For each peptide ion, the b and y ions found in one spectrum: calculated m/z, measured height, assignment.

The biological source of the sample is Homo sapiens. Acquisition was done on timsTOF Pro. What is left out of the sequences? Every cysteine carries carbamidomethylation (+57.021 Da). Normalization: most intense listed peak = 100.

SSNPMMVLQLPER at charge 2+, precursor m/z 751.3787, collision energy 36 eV
304.162	53	y2
386.167	44	b4
401.214	100	y3
514.298	88	y4
517.208	25	b5
642.357	35	y5
648.248	39	b6
747.316	21	b7
755.441	51	y6
854.509	35	y7
860.400	26	b8
985.550	96	y8
1101.543	44	b10
1116.590	23	y9
1213.643	23	y10
1327.686	17	y11

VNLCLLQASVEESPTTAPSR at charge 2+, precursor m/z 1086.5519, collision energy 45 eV
600.317	93	b5
729.389	71	y7
816.421	100	y8
1074.506	92	y10
1260.607	40	y12
1331.644	63	y13
1443.715	81	b13

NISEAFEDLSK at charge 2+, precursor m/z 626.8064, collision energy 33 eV
315.166	40	b3
347.229	36	y3
462.256	45	y4
515.246	33	b5
591.298	45	y5
662.314	38	b6
738.367	23	y6
809.404	27	y7
938.447	36	y8
1025.479	100	y9
1106.500	23	b10
1138.563	24	y10

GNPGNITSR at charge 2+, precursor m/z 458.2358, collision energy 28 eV
262.151	24	y2
269.124	14	b3
363.199	39	y3
476.283	8	y4
590.326	44	y5
647.347	100	y6
744.400	62	y7

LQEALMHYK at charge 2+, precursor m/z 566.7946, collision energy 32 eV
310.176	100	y2
447.235	41	y3
578.276	55	y4
691.360	30	y5
762.397	52	y6
891.439	47	y7

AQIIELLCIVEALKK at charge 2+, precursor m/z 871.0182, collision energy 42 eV
275.208	33	y2
313.187	85	b3
426.271	63	b4
555.314	100	b5
668.398	27	b6
687.440	6	y6
800.524	41	y7
960.555	27	y8
1073.639	12	y9
1186.723	37	y10
1315.765	7	y11

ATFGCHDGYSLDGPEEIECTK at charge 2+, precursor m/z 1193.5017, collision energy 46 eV
408.191	100	y3
650.318	62	y5
789.298	41	b7
1062.477	30	y9
1177.504	67	y10
1324.526	31	b12
1377.620	47	y12

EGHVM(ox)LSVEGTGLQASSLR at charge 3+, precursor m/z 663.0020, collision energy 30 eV
435.213	52	b8 2+
607.280	35	b12 2+
661.363	100	y6
663.822	31	b13 2+
774.447	34	y7
989.537	18	y10

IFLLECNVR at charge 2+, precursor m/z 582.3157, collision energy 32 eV
261.160	4	b2
388.230	22	y3
548.261	29	y4
677.304	44	y5
776.401	26	b6
790.388	100	y6
903.472	30	y7
1050.540	31	y8

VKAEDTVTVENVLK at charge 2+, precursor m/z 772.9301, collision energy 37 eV
473.308	43	y4
543.277	57	b5
602.351	100	y5
701.419	35	y6
743.393	38	b7
802.467	58	y7
901.535	62	y8
943.509	38	b9
1002.583	56	y9
1072.552	43	b10
1117.610	69	y10
1186.595	62	b11
1317.690	74	y12

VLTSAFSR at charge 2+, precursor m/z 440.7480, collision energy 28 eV
262.151	30	y2
409.219	27	y3
480.257	33	y4
567.289	43	y5
668.336	100	y6
781.420	64	y7

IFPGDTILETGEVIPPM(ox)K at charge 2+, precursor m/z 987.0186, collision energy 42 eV
488.254	100	y4
829.449	63	y7
986.519	87	b9
987.518	60	y9
1087.567	28	b10
1116.561	43	y10
1229.645	50	y11